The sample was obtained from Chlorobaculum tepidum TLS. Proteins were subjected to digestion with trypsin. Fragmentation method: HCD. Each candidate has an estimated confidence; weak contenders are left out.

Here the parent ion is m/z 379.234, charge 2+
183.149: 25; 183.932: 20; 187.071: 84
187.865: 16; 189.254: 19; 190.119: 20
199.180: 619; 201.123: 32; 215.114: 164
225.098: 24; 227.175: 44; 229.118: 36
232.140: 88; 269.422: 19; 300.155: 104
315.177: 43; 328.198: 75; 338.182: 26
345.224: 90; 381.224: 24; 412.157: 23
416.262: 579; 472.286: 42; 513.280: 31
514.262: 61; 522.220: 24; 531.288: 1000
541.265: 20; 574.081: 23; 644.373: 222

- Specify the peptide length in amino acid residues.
  A total of 7 residues.

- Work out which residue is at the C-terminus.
  Arginine, written R.

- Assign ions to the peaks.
  232.140 y2; 345.224 y3; 416.262 y4; 531.288 y5; 644.373 y6; 227.175 b2; 215.114 y2-NH3; 328.198 y3-NH3; 513.280 y5-H2O; 514.262 y5-NH3; 199.180 a2; 187.071 DA internal; 201.123 ID-CO internal; 229.118 ID internal; 300.155 IDA internal

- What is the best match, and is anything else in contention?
  LIDAIGR (firm)

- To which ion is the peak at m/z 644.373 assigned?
  Peak m/z 644.373 -> y6: the last 6 residues (IDAIGR), charge 1+.

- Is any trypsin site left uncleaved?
  It has none.

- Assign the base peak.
  Peak m/z 531.288 -> y5: the last 5 residues (DAIGR), charge 1+.

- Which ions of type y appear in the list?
  y2, y3, y4, y5 and y6.